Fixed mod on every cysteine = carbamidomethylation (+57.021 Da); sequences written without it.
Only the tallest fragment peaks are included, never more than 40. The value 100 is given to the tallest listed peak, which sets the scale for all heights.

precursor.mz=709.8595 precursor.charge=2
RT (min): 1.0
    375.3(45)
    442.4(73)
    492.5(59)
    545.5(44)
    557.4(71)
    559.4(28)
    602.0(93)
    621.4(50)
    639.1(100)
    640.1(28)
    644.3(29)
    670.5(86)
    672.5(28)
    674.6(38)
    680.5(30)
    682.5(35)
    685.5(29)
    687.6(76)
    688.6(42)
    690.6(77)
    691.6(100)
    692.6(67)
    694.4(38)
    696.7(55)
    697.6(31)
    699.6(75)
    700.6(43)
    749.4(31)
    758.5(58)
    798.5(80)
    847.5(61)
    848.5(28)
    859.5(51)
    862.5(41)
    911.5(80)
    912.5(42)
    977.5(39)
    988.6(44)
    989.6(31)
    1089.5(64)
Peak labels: 442.4 y4; 557.4 y5 +D; 670.5 y6 +L; 798.5 y7 +Q; 911.5 y8 +L; 602.0 y10²⁺ +YQ; 621.4 b5; 749.4 b6 +Q; 862.5 b7 +L; 977.5 b8 +D; 912.5 y8+i
Hits:
- SEYQLQLDGPLR	highly likely, 90%
Modifications: none; Precursor error: -11.1 ppm; Explained intensity: 32%; Backbone bonds with an ion: 6 of 11; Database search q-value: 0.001; Neutral mass: 1417.704 Da

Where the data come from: Digestion of the proteins employed trypsin. Measured on LTQ Orbitrap Velos. Fragments were measured at unit resolution, so match them within 0.5 m/z.